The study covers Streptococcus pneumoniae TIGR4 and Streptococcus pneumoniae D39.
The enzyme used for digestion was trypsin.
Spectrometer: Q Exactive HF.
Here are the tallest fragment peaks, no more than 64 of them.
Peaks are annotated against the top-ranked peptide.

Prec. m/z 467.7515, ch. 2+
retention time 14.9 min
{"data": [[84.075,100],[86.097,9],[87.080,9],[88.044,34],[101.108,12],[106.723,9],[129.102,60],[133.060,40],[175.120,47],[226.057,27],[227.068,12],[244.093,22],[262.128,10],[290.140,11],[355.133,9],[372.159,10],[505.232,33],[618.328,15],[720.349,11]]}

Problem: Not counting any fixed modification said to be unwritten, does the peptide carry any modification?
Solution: None.

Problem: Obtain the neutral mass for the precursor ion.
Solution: Result 933.488 Da; calc: (m/z − 1.00728) × 2.

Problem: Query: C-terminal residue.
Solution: That is arginine (R).

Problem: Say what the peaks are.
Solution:
y1 +R: 175.120
y2 +D: 290.140
y5 +GTG: 505.232
y6 +I: 618.328
a1: 101.108
imm L/I: 86.097

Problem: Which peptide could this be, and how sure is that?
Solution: KSTIGTGDR
Conf.: 0.99

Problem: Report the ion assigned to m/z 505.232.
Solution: Ion y5 is the peak at m/z 505.232: the last 5 residues (GTGDR), charge 1+.

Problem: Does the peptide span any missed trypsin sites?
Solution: The enzyme failed to cut after K1, giving a count of 1.

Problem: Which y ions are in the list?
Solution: y1, y2, y5 and y6.

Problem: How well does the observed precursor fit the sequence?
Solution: Calculated m/z 467.7513 implies an error of +0.5 ppm.